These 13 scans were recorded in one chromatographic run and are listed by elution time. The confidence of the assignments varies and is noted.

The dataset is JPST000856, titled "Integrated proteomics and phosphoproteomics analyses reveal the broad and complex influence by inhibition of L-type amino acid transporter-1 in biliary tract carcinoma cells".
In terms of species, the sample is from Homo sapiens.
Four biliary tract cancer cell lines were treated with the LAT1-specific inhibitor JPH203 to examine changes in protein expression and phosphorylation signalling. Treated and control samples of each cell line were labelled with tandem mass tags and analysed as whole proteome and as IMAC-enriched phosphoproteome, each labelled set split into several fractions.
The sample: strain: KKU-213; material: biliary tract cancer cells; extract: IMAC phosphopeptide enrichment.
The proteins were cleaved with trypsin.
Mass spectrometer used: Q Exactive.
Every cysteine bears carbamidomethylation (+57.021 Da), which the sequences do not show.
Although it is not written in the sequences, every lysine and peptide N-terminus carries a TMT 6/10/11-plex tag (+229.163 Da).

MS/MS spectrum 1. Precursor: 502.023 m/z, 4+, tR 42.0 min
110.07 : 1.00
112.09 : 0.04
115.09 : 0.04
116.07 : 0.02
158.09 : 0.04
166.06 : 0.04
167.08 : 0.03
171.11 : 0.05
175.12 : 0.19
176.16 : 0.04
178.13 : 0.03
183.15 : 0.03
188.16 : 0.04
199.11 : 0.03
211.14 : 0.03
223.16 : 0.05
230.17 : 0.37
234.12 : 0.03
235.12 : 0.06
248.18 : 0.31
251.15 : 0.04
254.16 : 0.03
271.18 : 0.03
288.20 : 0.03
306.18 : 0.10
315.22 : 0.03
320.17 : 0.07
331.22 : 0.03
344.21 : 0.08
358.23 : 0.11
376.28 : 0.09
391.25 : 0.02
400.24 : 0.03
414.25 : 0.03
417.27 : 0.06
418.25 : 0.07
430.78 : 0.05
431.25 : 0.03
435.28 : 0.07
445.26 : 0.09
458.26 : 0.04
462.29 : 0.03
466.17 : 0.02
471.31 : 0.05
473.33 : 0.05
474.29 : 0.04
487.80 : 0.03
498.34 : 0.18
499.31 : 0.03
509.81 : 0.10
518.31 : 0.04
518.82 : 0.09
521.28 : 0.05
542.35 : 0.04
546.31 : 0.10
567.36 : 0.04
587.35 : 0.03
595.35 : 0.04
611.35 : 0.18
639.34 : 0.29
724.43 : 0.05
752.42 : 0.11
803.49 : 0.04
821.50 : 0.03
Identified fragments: y1 175.12, y2 288.20, y4 498.34, b1 344.21, b2 445.26, b4 639.34, b4 2+ 320.17, b5 752.42, y1-NH3 158.09, y2-NH3 271.18, y5-H3PO4 567.36, y9-H3PO4 2+ 509.81, a2 417.27, a3 474.29, a4 611.35, a5 724.43, int. PT-CO 171.11, int. PL-CO 183.15, int. PT 199.11, int. PL 211.14, int. HL-CO 223.16, int. HP 235.12, int. HL 251.15, int. PR 254.16, Imm-H 110.07, Imm-R-NH3 112.09, whole tag 230.17
Peptide call: NTGHLHPTPRS(ph)PLLR (55%); or NTGHLHPT(ph)PRSPLLR (45%)
These differ only in where the modification sits.

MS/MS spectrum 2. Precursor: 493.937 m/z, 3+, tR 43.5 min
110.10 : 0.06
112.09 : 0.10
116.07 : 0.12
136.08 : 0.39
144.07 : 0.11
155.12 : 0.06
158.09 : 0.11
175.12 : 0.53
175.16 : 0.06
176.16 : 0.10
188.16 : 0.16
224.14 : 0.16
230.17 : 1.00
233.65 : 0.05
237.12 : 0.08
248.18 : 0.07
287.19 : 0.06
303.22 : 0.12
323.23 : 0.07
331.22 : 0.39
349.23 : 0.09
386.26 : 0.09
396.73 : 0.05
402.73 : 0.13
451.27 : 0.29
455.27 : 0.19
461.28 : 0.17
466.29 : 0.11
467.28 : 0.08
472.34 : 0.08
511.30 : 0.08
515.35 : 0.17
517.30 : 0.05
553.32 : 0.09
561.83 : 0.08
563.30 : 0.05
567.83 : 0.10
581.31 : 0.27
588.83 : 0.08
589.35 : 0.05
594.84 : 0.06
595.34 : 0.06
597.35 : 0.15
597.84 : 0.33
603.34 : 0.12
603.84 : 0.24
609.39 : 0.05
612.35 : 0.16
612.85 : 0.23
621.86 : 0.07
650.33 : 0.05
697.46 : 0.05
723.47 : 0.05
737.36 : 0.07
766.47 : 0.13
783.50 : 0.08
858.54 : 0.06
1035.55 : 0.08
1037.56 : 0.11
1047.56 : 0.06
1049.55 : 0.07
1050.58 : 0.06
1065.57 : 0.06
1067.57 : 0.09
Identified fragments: y1 175.12, y3 2+ 323.23, b1 331.22, b3 581.31, y1-NH3 158.09, y2-NH3 515.35, b3-H2O 563.30, b4-H3PO4 650.33, b5-H3PO4 737.36, a1 303.22, a2 466.29, a3 553.32, prec-H3PO4 3+ 461.28, Imm-R-NH3 112.09, Imm-Y 136.08, whole tag 230.17
Peptide call: TYSS(ph)SLKR (50%); or TYSSS(ph)LKR (35%); or TYS(ph)SSLKR (5%)
These differ only in where the modification sits.

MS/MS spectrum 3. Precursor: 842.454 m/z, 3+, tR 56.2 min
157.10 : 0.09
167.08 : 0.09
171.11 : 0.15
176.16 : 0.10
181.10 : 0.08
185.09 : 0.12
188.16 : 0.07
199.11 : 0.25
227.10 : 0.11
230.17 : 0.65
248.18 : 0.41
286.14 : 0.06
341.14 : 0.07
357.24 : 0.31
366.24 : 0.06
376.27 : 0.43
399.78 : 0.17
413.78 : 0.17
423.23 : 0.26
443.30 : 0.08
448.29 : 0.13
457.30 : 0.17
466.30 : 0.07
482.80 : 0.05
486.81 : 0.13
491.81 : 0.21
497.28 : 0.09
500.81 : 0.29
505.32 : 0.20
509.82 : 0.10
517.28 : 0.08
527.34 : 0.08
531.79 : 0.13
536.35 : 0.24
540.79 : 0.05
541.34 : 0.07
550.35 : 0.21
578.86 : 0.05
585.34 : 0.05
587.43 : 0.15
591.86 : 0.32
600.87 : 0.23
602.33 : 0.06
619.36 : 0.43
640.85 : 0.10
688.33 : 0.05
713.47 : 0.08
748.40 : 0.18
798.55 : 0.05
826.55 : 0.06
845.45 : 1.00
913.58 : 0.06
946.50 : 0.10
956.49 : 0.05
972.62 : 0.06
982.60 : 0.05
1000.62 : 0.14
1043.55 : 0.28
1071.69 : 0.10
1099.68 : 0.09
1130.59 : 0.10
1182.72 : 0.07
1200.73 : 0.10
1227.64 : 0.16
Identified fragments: y1 376.27, y2 505.32, y3 619.36, y4 748.40, y5 845.45, y5 2+ 423.23, y6 946.50, y7 1043.55, y8 1130.59, y9 1227.64, b1 587.43, y3-NH3 602.33, b3-H3PO4 713.47, b3-H3PO4 2+ 357.24, b4-H3PO4 826.55, b4-H3PO4 2+ 413.78, b5-H3PO4 913.58, b5-H3PO4 2+ 457.30, b5-H2O 2+ 497.28, b6-H3PO4 1000.62, b6-H3PO4 2+ 500.81, b6-H2O 2+ 540.79, b7-H3PO4 1099.68, b7-H3PO4 2+ 550.35, b8-H3PO4 1200.73, b8-H3PO4 2+ 600.87, b8-H2O 2+ 640.85, int. PS-CO 157.10, int. PS-H2O 167.08, int. TP-CO 171.11, int. TP-H2O 181.10, int. PS 185.09, int. TP 199.11, int. PE 227.10, int. TPS 286.14, int. PEN 341.14, whole tag 230.17
Peptide call: KGS(ph)LSSVTPSPTPENEK (95%)

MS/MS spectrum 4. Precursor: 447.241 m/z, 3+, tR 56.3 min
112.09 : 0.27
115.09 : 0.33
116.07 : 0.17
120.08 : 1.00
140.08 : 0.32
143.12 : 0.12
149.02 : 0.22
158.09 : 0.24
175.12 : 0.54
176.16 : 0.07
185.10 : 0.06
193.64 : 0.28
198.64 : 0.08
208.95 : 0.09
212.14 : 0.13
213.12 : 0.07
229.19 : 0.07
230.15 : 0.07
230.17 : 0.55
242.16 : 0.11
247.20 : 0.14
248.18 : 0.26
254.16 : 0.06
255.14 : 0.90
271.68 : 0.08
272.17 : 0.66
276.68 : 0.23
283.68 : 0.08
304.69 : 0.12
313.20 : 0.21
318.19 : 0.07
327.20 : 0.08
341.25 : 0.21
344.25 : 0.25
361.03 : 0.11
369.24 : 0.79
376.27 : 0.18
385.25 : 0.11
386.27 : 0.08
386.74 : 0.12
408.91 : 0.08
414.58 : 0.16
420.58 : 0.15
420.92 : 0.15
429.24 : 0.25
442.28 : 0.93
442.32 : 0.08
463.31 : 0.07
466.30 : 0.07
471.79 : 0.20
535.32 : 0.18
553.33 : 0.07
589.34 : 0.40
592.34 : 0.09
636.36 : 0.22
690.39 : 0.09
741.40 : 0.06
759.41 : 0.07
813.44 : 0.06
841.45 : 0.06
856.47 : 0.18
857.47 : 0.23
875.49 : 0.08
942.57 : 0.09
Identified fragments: y1 175.12, y2 272.17, y3 385.25, y4 442.28, y5 589.34, y6 690.39, b1 386.27, b1 2+ 193.64, b2 2+ 242.16, y1-NH3 158.09, y2-H2O 254.16, y2-NH3 255.14, y7-H3PO4 759.41, y8-H3PO4 856.47, b2-NH3 466.30, b3-H3PO4 2+ 276.68, b4-H3PO4 2+ 327.20, b6-H3PO4 857.47, b6-H3PO4 2+ 429.24, prec-H3PO4 3+ 414.58, Imm-R-NH3 112.09, Imm-F 120.08, whole tag 230.17
Peptide call: RPS(ph)TFGIPR (98%)

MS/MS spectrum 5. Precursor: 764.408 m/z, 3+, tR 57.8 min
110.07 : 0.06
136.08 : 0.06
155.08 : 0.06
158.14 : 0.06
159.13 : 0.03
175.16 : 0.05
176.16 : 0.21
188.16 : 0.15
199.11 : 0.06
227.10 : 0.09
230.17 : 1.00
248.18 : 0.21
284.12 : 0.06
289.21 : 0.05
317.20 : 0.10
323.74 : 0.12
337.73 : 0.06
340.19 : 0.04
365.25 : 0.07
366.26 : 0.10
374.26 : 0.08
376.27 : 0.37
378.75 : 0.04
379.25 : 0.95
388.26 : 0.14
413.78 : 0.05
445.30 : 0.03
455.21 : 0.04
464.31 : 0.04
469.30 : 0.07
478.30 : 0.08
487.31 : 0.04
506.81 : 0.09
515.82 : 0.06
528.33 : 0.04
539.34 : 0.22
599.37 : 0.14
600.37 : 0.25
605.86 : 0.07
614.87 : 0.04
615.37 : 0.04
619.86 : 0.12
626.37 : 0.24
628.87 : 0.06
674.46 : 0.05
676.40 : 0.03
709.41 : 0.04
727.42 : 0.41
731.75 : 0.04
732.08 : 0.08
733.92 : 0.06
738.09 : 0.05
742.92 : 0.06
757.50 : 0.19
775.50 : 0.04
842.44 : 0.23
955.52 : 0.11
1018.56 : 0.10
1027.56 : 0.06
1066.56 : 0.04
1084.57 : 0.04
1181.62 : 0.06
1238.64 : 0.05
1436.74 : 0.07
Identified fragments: y1 376.27, y2 539.34, y3 626.37, y4 727.42, y5 842.44, y6 955.52, y7 1084.57, y8 1181.62, y9 1238.64, y11 1436.74, b1 317.20, b2 674.46, b2 2+ 337.73, y4-H2O 709.41, y7-H2O 1066.56, b3-H3PO4 757.50, b3-H3PO4 2+ 379.25, b5-H3PO4 2+ 478.30, b6-H3PO4 2+ 506.81, b8-H3PO4 2+ 619.86, b9-H3PO4 2+ 676.40, b10-H3PO4 2+ 733.92, a1 289.21, prec-H3PO4 3+ 731.75, int. GP 155.08, int. PT 199.11, int. PE 227.10, int. GPE 284.12, int. PEL 340.19, int. PELD 455.21, Imm-Y 136.08, whole tag 230.17, prec-H3PO4 3+ isotope 732.08
Peptide call: SKT(ph)PTGPELDTSYK (90%); or SKTPT(ph)GPELDTSYK (5%)
These differ only in where the modification sits.

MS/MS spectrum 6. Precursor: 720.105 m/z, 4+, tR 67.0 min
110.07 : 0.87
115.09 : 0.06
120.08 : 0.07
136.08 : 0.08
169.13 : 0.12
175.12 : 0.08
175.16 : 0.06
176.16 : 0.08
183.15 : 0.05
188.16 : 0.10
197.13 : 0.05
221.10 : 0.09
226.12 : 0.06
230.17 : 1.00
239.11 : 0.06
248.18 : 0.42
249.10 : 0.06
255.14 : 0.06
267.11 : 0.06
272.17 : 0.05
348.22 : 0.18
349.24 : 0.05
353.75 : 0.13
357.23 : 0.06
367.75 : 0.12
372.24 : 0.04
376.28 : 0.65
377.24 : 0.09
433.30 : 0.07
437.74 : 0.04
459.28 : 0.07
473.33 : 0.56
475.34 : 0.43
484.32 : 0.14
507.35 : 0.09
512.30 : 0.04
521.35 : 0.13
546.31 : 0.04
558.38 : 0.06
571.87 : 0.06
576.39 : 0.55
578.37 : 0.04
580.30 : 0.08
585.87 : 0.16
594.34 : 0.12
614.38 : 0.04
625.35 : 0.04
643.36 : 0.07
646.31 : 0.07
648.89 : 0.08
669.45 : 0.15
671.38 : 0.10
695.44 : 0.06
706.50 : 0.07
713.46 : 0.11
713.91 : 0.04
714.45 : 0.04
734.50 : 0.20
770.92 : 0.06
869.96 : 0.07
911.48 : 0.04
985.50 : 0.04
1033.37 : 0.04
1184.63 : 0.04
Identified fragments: y1 376.28, y2 475.34, y3 576.39, y4 2+ 357.23, b1 377.24, b2 734.50, b2 2+ 367.75, b5 2+ 521.35, b6 2+ 585.87, b7 2+ 614.38, y3-H2O 558.38, y4-H2O 695.44, y4-H2O 2+ 348.22, b8-H3PO4 2+ 648.89, b10-H3PO4 2+ 770.92, a1 349.24, a2 706.50, int. HT-H2O 221.10, int. HT 239.11, int. EH-H2O 249.10, int. EH 267.11, Imm-H 110.07, Imm-F 120.08, whole tag 230.17
Peptide call: FKPPLEGS(ph)EDS(ph)ETEHTVK (65%); or FKPPLEGS(ph)EDSET(ph)EHTVK (30%)
These differ only in where the modification sits.

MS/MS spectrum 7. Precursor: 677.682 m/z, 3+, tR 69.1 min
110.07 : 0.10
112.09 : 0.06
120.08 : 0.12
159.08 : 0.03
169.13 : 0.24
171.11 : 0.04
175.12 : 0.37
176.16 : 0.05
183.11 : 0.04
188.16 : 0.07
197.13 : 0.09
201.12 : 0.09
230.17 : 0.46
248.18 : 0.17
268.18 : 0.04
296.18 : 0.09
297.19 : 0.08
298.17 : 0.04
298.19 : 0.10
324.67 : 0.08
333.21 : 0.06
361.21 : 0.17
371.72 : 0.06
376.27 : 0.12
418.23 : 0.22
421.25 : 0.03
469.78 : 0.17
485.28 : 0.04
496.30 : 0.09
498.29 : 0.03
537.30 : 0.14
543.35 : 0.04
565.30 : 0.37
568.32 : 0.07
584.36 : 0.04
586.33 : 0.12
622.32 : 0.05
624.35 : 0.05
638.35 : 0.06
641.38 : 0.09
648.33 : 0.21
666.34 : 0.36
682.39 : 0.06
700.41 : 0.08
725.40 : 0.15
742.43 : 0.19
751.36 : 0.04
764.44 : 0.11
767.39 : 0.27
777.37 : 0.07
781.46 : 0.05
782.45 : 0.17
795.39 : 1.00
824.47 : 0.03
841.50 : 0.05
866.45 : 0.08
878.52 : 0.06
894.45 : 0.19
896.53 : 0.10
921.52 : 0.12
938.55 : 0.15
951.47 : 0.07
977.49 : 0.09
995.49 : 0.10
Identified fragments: y1 175.12, b1 361.21, b2 418.23, b3 565.30, b4 666.34, b5 795.39, b6 894.45, b7 995.49, y5-H3PO4 584.36, y6-H3PO4 641.38, y7-H3PO4 742.43, y7-H3PO4 2+ 371.72, y8-H3PO4 841.50, y8-H3PO4 2+ 421.25, y9-H3PO4 938.55, y9-H3PO4 2+ 469.78, b4-H2O 648.33, b5-H2O 777.37, b7-H2O 977.49, a1 333.21, a3 537.30, a4 638.35, a5 767.39, a6 866.45, int. TG 159.08, int. PV-CO 169.13, int. VT-H2O 183.11, int. PV 197.13, int. VT 201.12, int. VTP 298.17, Imm-R-NH3 112.09, Imm-F 120.08, whole tag 230.17
Peptide call: MGFTEVTPVTGAS(ph)LRR (95%)

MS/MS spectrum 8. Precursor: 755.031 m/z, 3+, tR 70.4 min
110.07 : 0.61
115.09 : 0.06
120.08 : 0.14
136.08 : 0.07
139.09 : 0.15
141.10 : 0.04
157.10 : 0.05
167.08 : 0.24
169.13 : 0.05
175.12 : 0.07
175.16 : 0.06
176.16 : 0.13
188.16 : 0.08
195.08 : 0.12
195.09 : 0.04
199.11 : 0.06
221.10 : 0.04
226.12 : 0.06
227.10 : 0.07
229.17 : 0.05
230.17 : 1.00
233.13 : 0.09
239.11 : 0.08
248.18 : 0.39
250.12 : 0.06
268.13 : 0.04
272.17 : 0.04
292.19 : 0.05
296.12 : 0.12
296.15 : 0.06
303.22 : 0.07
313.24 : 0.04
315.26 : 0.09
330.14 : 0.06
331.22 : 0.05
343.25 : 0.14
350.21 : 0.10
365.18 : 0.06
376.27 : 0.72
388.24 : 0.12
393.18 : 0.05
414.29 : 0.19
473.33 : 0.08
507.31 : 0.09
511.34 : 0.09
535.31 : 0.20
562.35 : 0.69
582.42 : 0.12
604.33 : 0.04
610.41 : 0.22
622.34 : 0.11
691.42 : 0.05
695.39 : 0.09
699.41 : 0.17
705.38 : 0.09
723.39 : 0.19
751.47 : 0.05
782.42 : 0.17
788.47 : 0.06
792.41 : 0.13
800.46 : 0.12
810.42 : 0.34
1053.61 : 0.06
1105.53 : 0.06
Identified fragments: y1 376.27, y2 562.35, y3 699.41, y3 2+ 350.21, y4 800.46, b1 331.22, b2 388.24, b3 535.31, b4 622.34, b5 723.39, b6 810.42, b4-H2O 604.33, b5-H2O 705.38, b6-H2O 792.41, b9-H3PO4 1105.53, a1 303.22, a3 507.31, a5 695.39, a6 782.42, int. PE-CO 199.11, int. TH-H2O 221.10, int. PE 227.10, int. TH 239.11, int. GFST 393.18, Imm-H 110.07, Imm-F 120.08, Imm-Y 136.08, whole tag 230.17
Peptide call: TGFSTSPES(ph)PYTHWK (75%); or TGFSTSPESPY(ph)THWK (20%)
These differ only in where the modification sits.

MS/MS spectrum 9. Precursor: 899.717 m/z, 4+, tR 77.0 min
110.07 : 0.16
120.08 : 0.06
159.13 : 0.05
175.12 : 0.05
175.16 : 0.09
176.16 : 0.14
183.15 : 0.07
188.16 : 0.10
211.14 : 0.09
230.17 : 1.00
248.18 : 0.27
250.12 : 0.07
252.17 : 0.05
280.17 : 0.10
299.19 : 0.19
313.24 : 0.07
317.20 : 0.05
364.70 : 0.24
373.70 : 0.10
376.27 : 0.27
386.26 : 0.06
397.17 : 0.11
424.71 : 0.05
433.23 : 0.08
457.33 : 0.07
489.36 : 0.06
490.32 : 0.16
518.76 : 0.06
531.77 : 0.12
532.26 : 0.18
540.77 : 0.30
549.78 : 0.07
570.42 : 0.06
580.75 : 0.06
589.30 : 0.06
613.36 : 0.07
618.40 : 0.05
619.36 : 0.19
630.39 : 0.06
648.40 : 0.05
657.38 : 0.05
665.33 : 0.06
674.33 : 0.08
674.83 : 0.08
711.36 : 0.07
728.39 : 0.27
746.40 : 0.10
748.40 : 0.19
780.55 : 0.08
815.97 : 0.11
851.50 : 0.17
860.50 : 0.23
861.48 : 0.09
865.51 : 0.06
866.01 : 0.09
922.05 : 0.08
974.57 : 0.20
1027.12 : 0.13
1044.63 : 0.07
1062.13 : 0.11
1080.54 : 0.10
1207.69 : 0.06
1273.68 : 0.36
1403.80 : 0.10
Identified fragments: y1 376.27, y2 490.32, y3 619.36, y4 748.40, y5 861.48, y6 974.57, y9 1273.68, y10 2+ 815.97, y11 2+ 865.51, y12 2+ 922.05, y14 2+ 1027.12, b4-H3PO4 613.36, b5-H3PO4 728.39, b5-H3PO4 2+ 364.70, b6-H3PO4 2+ 433.23, b8-H3PO4 1080.54, b8-H3PO4 2+ 540.77, b8-H2O 2+ 580.75, b9-H3PO4 2+ 589.30, int. LVK 570.42, int. KPSD 657.38, int. PLLVK 780.55, Imm-H 110.07, whole tag 230.17, y11 2+ isotope 866.01
Peptide call: RTGS(ph)DHTNPTS(ph)PLLVKPSDLLEENK (60%); or RT(ph)GSDHTNPTS(ph)PLLVKPSDLLEENK (25%); or RTGSDHT(ph)NPTS(ph)PLLVKPSDLLEENK (5%)
These differ only in where the modification sits.

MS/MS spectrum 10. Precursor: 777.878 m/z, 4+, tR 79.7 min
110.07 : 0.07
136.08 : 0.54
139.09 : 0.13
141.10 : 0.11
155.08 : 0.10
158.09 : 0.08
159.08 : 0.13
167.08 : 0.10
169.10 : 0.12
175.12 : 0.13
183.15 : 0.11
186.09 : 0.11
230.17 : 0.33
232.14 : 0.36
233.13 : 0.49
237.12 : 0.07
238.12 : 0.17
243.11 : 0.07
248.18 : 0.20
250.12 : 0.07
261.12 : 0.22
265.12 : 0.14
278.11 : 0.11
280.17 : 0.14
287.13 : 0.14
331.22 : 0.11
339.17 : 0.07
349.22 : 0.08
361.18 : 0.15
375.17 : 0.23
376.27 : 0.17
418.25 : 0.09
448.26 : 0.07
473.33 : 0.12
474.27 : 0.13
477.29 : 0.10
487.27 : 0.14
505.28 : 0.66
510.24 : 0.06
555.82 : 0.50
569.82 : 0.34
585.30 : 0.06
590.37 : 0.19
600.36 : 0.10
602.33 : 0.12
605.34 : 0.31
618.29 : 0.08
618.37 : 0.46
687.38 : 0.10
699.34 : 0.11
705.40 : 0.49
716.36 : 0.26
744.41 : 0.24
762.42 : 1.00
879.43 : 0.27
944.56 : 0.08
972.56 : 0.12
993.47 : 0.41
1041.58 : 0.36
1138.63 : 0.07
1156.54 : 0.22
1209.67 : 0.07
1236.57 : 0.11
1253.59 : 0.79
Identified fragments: y1 175.12, y2 232.14, y3 361.18, y4 474.27, y5 602.33, y6 716.36, y7 879.43, y8 993.47, y9 1156.54, y10 1253.59, b1 331.22, b2 418.25, b3 505.28, b4 618.37, b5 705.40, b6 762.42, b8 972.56, y1-NH3 158.09, y5-NH3 585.30, y6-NH3 699.34, y10-NH3 1236.57, y10-H2O 2+ 618.29, b3-H2O 487.27, b4-H2O 600.36, b5-H2O 687.38, b6-H2O 744.41, b9-H3PO4 1041.58, b10-H3PO4 1138.63, b11-H3PO4 1209.67, a3 477.29, a4 590.37, a8 944.56, int. PA-CO 141.10, int. GP 155.08, int. TG 159.08, int. PA 169.10, int. GQ 186.09, int. PY-CO 233.13, int. YT-CO 237.12, int. NQ 243.11, int. YN-CO 250.12, int. PY 261.12, int. YT 265.12, int. YN 278.11, int. TGQ 287.13, int. PYN 375.17, Imm-Y 136.08, whole tag 230.17
Peptide call: TSSISGPLS(ph)PAYTGQVPYNYNQLEGR (99%)

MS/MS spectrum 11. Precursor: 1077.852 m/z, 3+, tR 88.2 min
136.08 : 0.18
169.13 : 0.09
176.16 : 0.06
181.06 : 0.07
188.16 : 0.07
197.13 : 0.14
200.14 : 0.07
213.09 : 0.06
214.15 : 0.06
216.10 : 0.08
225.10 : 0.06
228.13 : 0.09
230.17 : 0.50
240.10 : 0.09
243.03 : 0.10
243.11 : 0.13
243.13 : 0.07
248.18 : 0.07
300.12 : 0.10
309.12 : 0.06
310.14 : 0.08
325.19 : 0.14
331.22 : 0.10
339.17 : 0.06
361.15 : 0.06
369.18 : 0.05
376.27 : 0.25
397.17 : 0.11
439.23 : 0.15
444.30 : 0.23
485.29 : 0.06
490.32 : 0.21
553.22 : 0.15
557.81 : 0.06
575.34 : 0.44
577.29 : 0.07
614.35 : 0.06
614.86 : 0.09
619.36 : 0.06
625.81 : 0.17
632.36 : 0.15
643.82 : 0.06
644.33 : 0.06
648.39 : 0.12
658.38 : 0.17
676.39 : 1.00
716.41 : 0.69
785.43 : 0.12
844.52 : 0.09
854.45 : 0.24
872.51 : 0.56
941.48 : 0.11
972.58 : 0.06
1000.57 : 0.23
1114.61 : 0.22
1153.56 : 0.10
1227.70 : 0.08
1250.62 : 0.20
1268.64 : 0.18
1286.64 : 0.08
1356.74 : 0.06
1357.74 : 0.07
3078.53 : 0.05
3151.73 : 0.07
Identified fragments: y1 376.27, y2 490.32, y3 619.36, y4 716.41, y10 1286.64, y10 2+ 643.82, b1 331.22, b2 444.30, b3 575.34, b4 676.39, b6 872.51, b7 1000.57, b8 1114.61, b9 1227.70, b10 1356.74, y5-H2O 785.43, y10-H2O 1268.64, b4-H2O 658.38, a4 648.39, a6 844.52, a7 972.58, int. PV-CO 169.13, int. PV 197.13, int. VQ-CO 200.14, int. PD 213.09, int. VQ 228.13, int. QN 243.11, int. LE 243.13, int. PDS 300.12, int. PPD 310.14, int. PVQ 325.19, int. PPDS 397.17, int. PVQN 439.23, Imm-Y 136.08, whole tag 230.17, y10 2+ isotope 644.33, b10 isotope 1357.74
Peptide call: TLMTPVQNLEQS(ph)YMPPDSSSPENK (35%); or TLMTPVQNLEQSY(ph)MPPDSSSPENK (35%); or TLMTPVQNLEQSYMPPDSSS(ph)PENK (25%)
These differ only in where the modification sits.

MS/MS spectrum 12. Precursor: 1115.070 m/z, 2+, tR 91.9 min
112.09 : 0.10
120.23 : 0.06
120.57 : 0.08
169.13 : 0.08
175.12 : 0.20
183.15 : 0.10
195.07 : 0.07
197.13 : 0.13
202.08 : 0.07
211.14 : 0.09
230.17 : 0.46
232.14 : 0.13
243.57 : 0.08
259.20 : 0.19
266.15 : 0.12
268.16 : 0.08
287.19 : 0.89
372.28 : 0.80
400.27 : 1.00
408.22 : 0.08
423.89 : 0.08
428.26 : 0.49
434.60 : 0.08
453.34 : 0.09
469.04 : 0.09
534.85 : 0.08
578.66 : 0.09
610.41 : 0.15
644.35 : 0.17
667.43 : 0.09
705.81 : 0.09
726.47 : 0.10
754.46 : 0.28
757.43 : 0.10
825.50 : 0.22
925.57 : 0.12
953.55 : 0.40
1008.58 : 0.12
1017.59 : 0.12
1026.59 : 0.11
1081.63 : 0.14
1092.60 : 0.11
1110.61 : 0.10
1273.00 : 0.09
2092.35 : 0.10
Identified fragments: y1 175.12, y2 232.14, y4 428.26, b1 287.19, b2 400.27, b4 610.41, b5 667.43, b6 754.46, b7 825.50, y6-H3PO4 644.35, y7-H3PO4 757.43, y9-H3PO4 953.55, a1 259.20, a2 372.28, a6 726.47, int. PV-CO 169.13, int. LP-CO 183.15, int. PV 197.13, int. LP 211.14, int. PLG 268.16, Imm-R-NH3 112.09, whole tag 230.17
Peptide call: GLPLGSAVSS(ph)PVLFS(ph)PVGR (80%); or GLPLGSAVS(ph)SPVLFS(ph)PVGR (20%)
These differ only in where the modification sits.

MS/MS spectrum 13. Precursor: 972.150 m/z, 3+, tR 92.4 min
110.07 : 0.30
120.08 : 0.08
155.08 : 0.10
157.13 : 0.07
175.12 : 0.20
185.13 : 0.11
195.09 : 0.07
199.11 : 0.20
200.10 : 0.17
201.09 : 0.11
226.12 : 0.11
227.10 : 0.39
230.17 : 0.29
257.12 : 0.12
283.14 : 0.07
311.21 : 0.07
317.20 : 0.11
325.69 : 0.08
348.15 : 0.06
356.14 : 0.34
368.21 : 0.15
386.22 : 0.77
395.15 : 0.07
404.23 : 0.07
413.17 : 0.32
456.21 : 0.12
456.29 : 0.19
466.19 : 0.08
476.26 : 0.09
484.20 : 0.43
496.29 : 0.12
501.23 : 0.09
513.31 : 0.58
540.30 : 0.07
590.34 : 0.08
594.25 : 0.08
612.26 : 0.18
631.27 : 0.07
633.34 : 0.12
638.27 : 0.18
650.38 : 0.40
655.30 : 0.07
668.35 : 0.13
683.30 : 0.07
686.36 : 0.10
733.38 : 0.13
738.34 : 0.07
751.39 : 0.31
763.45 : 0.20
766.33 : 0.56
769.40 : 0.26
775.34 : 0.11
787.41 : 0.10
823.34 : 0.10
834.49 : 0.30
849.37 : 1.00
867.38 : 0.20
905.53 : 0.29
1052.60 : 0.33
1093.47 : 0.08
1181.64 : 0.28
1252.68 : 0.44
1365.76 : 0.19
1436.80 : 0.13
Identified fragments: y1 175.12, y4 456.29, y5 513.31, y6 650.38, y6 2+ 325.69, y7 763.45, y8 834.49, y9 905.53, y10 1052.60, y11 1181.64, y12 1252.68, y13 1365.76, y14 1436.80, b1 317.20, b2 484.20, b4 638.27, b5 766.33, b6 867.38, b8 1093.47, y5-NH3 496.29, y6-NH3 633.34, b2-H3PO4 386.22, b2-H2O 466.19, b4-H3PO4 540.30, b5-H3PO4 668.35, b6-H3PO4 769.40, b6-H2O 849.37, a2 456.21, a5 738.34, int. PG 155.08, int. AL-CO 157.13, int. AL 185.13, int. HG 195.09, int. TP 199.11, int. AQ 200.10, int. AE 201.09, int. GPA 226.12, int. PE 227.10, int. GAQ 257.12, int. PGQ 283.14, int. AEF 348.15, int. PEE 356.14, int. PEEG 413.17, int. PEEGAQ 612.26, Imm-H 110.07, Imm-F 120.08, whole tag 230.17
Peptide call: SS(ph)PGQTPEEGAQALAEFAALHGPALR (99%)